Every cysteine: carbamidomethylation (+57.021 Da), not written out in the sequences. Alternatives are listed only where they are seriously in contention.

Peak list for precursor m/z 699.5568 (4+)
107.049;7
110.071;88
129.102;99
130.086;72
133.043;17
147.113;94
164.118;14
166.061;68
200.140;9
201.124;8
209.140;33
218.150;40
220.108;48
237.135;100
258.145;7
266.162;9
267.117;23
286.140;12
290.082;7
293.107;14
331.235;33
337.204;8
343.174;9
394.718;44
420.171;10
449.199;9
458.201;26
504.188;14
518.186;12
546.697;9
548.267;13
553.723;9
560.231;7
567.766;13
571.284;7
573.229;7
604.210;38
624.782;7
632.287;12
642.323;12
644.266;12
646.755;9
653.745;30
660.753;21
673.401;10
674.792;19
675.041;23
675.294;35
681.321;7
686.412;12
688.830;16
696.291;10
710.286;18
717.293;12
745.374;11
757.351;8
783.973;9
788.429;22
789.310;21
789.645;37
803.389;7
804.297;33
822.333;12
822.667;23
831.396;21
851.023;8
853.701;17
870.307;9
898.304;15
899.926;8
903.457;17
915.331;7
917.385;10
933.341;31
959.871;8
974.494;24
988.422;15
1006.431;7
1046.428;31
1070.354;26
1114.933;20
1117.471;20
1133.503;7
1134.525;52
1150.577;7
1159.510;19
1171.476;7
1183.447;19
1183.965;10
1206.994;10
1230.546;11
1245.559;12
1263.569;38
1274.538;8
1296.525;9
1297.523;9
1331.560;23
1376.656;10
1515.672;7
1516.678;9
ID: KVHT(ph)ECCHGDLLECADDRADLAK as its M+2 isotope
Assignment confidence: very strong
Elemental formula: C109H178N35O43PS3; Monoisotopic mass: 2792.1718 Da; Measured neutral mass: 2794.198 Da (M+2 peak); Residues the ladder does not order: K1-E5, G9-D10, R18-D20
Marked peaks: 110.071 imm H; 129.102 y1-H2O; 130.086 y1-NH3; 133.043 imm C(cam); 147.113 y1; 200.140 y2-H2O; 201.124 y2-NH3; 218.150 y2; 286.140 int. GDL; 331.235 y3; 337.204 y6 2+; 343.174 int. DRA; 394.718 y7 2+; 458.201 int. ADDR; 567.766 y10 2+; 632.287 y11 2+; 673.401 y6; 675.294 b5; 688.830 y12 2+; 745.374 y13 2+; 788.429 y7; 831.396 y15 2+; 899.926 y16 2+; 903.457 y8; 974.494 y9; 1134.525 y10; 1245.559 y11-H2O; 1263.569 y11; 1376.656 y12

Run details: Derived from Borreliella burgdorferi. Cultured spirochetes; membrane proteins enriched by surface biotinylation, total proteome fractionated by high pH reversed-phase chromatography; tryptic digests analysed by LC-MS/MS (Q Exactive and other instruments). Experimental condition: run type: fraction series; strain: B31-5A4; extract: total proteome, high pH reversed-phase fractionation; fraction: fraction 12.